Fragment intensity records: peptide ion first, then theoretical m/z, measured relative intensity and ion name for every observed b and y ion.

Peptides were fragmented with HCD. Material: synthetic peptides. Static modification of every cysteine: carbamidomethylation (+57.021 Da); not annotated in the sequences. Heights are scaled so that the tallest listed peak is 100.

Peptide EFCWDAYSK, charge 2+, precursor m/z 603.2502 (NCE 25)
147.11 = 7 (y1)
234.14 = 29 (y2)
277.12 = 11 (b2)
397.21 = 20 (y3)
437.15 = 8 (b3)
465.19 = 67 (y7 2+)
468.25 = 25 (y4)
538.73 = 10 (y8 2+)
583.27 = 67 (y5)
769.35 = 100 (y6)
929.38 = 65 (y7)
972.36 = 1 (b7)
1076.45 = 1 (y8)

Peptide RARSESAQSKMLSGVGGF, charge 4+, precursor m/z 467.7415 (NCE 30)
166.09 = 100 (y1)
223.11 = 29 (y2)
228.15 = 1 (b2)
280.13 = 8 (y3)
300.66 = 1 (b5 2+)
411.54 = 2 (b11 3+)
443.73 = 6 (b8 2+)
449.24 = 3 (b12 3+)
478.25 = 4 (b13 3+)
487.24 = 7 (b9 2+)
497.26 = 13 (b14 3+)
530.28 = 4 (b15 3+)
549.29 = 3 (b16 3+)
551.29 = 9 (b10 2+)
568.29 = 6 (b17 3+)
616.81 = 6 (b11 2+)
673.35 = 6 (b12 2+)
716.87 = 3 (b13 2+)
745.38 = 5 (b14 2+)

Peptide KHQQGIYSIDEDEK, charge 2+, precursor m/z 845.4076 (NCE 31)
147.11 = 21 (y1)
266.16 = 30 (b2)
276.16 = 30 (y2)
391.18 = 24 (y3)
520.22 = 26 (y4)
635.25 = 22 (y5)
692.38 = 12 (b6)
781.36 = 100 (y13 2+)
835.37 = 15 (y7)
855.45 = 19 (b7)
998.43 = 32 (y8)
1055.56 = 16 (b9)
1168.54 = 23 (y10)
1170.59 = 22 (b10)
1414.66 = 14 (b12)
1424.65 = 19 (y12)

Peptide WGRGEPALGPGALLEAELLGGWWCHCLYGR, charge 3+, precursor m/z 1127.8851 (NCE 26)
175.12 = 16 (y1)
232.14 = 44 (y2)
395.20 = 25 (y3)
400.21 = 7 (b3)
403.19 = 8 (y6 2+)
483.21 = 5 (y7 2+)
508.29 = 20 (y4)
539.78 = 6 (b11 2+)
575.29 = 33 (b12 2+)
576.25 = 16 (y8 2+)
586.27 = 40 (b5)
631.84 = 32 (b13 2+)
668.32 = 31 (y5)
669.29 = 28 (y9 2+)
688.38 = 24 (b14 2+)
697.80 = 39 (y10 2+)
726.31 = 57 (y11 2+)
752.90 = 33 (b15 2+)
754.36 = 8 (b7)
782.85 = 27 (y12 2+)
788.42 = 31 (b16 2+)
805.38 = 24 (y6)
839.39 = 25 (y13 2+)
852.94 = 100 (b17 2+)
867.45 = 27 (b8)
903.91 = 4 (y14 2+)
909.48 = 71 (b18 2+)
924.47 = 19 (b9)
939.43 = 16 (y15 2+)
965.41 = 35 (y7)
966.02 = 34 (b19 2+)
994.53 = 16 (b20 2+)
1023.04 = 13 (b21 2+)
1060.50 = 6 (y17 2+)
1116.08 = 10 (b22 2+)
1149.58 = 9 (b12)
1151.49 = 41 (y8)
1209.12 = 8 (b23 2+)
1229.59 = 5 (y21 2+)
1258.10 = 11 (y22 2+)
1262.66 = 10 (b13)
1337.57 = 15 (y9)
1357.67 = 6 (b25 2+)
1375.75 = 7 (b14)
1394.59 = 27 (y10)
1398.69 = 12 (y25 2+)
1437.68 = 6 (b26 2+)
1451.61 = 85 (y11)
1494.23 = 9 (b27 2+)
1504.79 = 8 (b15)
1564.69 = 25 (y12)
1575.76 = 15 (b28 2+)
1677.78 = 9 (y13)
1806.82 = 5 (y14)
1931.04 = 6 (b19)

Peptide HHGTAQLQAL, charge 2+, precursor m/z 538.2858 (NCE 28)
132.10 = 21 (y1)
203.14 = 24 (y2)
252.62 = 2 (b5 2+)
275.13 = 19 (b2)
316.65 = 60 (b6 2+)
331.20 = 4 (y3)
332.15 = 1 (b3)
373.19 = 47 (b7 2+)
433.19 = 4 (b4)
437.22 = 29 (b8 2+)
472.74 = 15 (b9 2+)
504.23 = 17 (b5)
632.29 = 100 (b6)
745.37 = 59 (b7)
873.43 = 25 (b8)
944.47 = 8 (b9)

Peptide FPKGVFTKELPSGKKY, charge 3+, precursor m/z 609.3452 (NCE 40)
182.08 = 66 (y1)
245.13 = 33 (b2)
265.16 = 5 (b5 2+)
310.18 = 91 (y2)
340.19 = 35 (y6 2+)
373.22 = 16 (b3)
430.24 = 25 (b4)
438.27 = 24 (y3)
495.29 = 22 (y4)
517.79 = 10 (b9 2+)
529.31 = 39 (b5)
582.32 = 29 (y5)
676.38 = 22 (b6)
679.38 = 100 (y6)
777.43 = 22 (b7)
791.45 = 8 (y14 2+)
792.46 = 18 (y7)
905.52 = 6 (b8)
921.50 = 12 (y8)
1034.57 = 4 (b9)
1049.60 = 5 (y9)
1147.65 = 3 (b10)
1150.65 = 4 (y10)

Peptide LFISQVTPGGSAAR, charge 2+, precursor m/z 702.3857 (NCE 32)
175.12 = 7 (y1)
246.16 = 1 (y2)
261.16 = 81 (b2)
308.16 = 4 (y7 2+)
317.19 = 2 (y3)
358.69 = 2 (y8 2+)
374.24 = 8 (b3)
404.23 = 1 (y4)
461.28 = 6 (b4)
515.77 = 1 (y11 2+)
518.27 = 6 (y6)
572.31 = 2 (y12 2+)
589.33 = 4 (b5)
615.32 = 100 (y7)
688.40 = 3 (b6)
716.37 = 88 (y8)
789.45 = 1 (b7)
815.44 = 60 (y9)
943.50 = 27 (y10)
1030.53 = 82 (y11)
1143.61 = 22 (y12)
1290.68 = 1 (y13)

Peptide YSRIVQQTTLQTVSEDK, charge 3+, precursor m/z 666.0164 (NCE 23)
147.11 = 43 (y1)
262.14 = 6 (y2)
460.24 = 18 (y8 2+)
478.21 = 44 (y4)
488.76 = 40 (b8 2+)
539.29 = 17 (b9 2+)
577.28 = 21 (y5)
678.33 = 56 (y6)
747.41 = 23 (b6)
806.39 = 100 (y7)
875.47 = 17 (b7)
919.47 = 49 (y8)
925.47 = 18 (b16 2+)
976.52 = 16 (b8)
1020.52 = 48 (y9)
1077.57 = 27 (b9)
1121.57 = 22 (y10)

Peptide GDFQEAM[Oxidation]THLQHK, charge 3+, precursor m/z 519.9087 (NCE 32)
147.11 = 49 (y1)
173.06 = 20 (b2)
284.17 = 23 (y2)
320.12 = 11 (b3)
331.69 = 6 (y5 2+)
382.21 = 5 (y6 2+)
412.23 = 10 (y3)
455.73 = 15 (y7 2+)
491.25 = 59 (y8 2+)
525.31 = 12 (y4)
555.77 = 100 (y9 2+)
619.80 = 42 (y10 2+)
662.37 = 17 (y5)
693.34 = 37 (y11 2+)
763.42 = 14 (y6)
910.46 = 11 (y7)